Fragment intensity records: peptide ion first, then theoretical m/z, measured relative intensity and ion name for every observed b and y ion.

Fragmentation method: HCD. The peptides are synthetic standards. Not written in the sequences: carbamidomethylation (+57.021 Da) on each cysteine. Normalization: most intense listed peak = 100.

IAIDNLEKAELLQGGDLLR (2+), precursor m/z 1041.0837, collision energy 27
175.119	24	y1
185.128	13	b2
288.203	6	y2
298.213	3	b3
401.287	42	y3
413.239	11	b4
516.314	6	y4
527.282	33	b5
573.336	9	y5
630.357	59	y6
640.366	20	b6
656.883	9	y12^2
758.416	52	y7
769.409	21	b7
777.946	4	y14^2
834.968	65	y15^2
871.500	60	y8
892.481	35	y16^2
897.504	17	b8
949.023	44	y17^2
968.541	34	b9
984.584	67	y9
1097.584	30	b10
1113.626	64	y10
1184.663	100	y11
1210.668	19	b11
1312.758	59	y12
1323.752	18	b12
1441.801	51	y13
1451.810	10	b13
1554.885	14	y14
1668.928	5	y15
1680.880	17	b16
1783.955	5	y16
1793.964	3	b17
1907.048	6	b18

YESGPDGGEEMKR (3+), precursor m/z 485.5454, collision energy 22
293.113	21	b2
380.145	2	b3
403.695	3	y7^2
509.735	8	y9^2
538.245	10	y10^2
581.761	100	y11^2
646.283	14	y12^2
806.383	2	y7

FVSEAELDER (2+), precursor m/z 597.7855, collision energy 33
175.119	8	y1
247.144	24	b2
304.162	37	y2
334.176	4	b3
419.188	5	y3
532.273	10	y4
661.315	11	y5
732.352	26	y6
861.395	10	y7
948.427	100	y8
1047.495	5	y9